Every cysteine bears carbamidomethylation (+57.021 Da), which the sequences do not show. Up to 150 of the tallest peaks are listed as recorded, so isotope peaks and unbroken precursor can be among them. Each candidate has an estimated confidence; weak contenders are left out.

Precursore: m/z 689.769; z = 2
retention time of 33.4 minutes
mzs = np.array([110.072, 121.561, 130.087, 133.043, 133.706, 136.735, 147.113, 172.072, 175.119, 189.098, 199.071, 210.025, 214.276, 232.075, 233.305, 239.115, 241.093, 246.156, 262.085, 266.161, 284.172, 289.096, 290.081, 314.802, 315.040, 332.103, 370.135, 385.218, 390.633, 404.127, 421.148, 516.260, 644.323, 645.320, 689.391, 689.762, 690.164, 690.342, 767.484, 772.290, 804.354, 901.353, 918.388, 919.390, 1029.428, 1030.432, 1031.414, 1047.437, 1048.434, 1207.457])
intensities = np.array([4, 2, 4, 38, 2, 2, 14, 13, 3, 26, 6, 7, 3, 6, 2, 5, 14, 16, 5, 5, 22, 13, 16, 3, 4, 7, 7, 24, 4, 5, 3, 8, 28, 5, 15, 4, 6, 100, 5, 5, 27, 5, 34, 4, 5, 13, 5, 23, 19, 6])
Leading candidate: [Carbamyl]-GACENCGAMTHK - firm
Mods: carbamylation on the N-terminus
Monoisotopic mass: 1377.5224 Da
Bonds covered: 9 of 11
Observed mass: 1377.523 Da
Order taken from the database: G1-A2, G7-A8
Matched peaks: imm C(cam) 133.043 | y8 918.388 | y6 644.323 | y7 804.354 | y3 385.218 | y9 1047.437 | y2 284.172 | y9 M+1 1048.434 | int(CE) 290.081 | y1 147.113 | int(CGA) 289.096 | b2 172.072 | y4 516.260 | b3 332.103 | int(AC) 232.075 | y10 1207.457 | y6 M+1 645.320 | y2-H2O 266.161 | y9-H2O 1029.428 | int(CE-CO) 262.085 | int(TH) 239.115 | int(CEN) 404.127 | y8 M+1 919.390 | y1-NH3 130.087 | imm H 110.072

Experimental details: The sample analysed here came from Homo sapiens. Sample details: strain: HEK293T; material: cells; method: Q Exactive, data-dependent MS/MS. Proteolytic enzyme: trypsin. The fragments were produced by HCD.